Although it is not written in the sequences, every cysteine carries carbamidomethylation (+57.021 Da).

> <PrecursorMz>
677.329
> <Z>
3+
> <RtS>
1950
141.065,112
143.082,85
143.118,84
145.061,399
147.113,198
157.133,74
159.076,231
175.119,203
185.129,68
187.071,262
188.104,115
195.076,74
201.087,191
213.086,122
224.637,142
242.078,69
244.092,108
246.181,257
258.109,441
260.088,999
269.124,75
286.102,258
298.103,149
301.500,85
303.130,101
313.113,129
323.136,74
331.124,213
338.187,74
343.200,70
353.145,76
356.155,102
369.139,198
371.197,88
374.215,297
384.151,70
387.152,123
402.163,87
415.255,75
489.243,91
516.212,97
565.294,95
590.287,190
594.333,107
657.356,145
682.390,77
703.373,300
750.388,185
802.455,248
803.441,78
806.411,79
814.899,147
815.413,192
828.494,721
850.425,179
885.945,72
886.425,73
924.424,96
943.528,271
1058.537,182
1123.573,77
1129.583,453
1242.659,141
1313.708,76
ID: SGDAAEGEAIADDPERTVVK (firm)
Modified residues: none
Matched intensity: 64%
Neutral mass: 2028.965 Da
Stretches of unproven order: S1-G2, G7-E8, P14-V18
Peaks accounted for:
mz,ion
260.088,b3
828.494,y7
1129.583,y10
258.109,internal DAA
145.061,b2
943.528,y8
187.071,internal DA
246.181,y2
159.076,internal DA-CO
331.124,b4
147.113,y1
201.087,internal AE
750.388,y14²⁺
1058.537,y9
850.425,y16²⁺
814.899,y15²⁺
657.356,y12²⁺
1242.659,y11
313.113,b4-H2O
387.152,internal DAAE
213.086,internal DP
244.092,internal GDA
303.130,a4
565.294,y10²⁺
402.163,b5
143.082,internal AA
682.390,internal PERTVV
1313.708,y12
157.133,internal AI-CO
885.945,y17²⁺
384.151,b5-H2O
242.078,b3-H2O
185.129,internal AI

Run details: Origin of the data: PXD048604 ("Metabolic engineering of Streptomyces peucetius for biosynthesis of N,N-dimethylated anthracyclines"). The material is from Streptomyces peucetius subsp. caesius. The protease here was trypsin. The peptide ions were fragmented by HCD; the mass spectrometer was Q Exactive HF.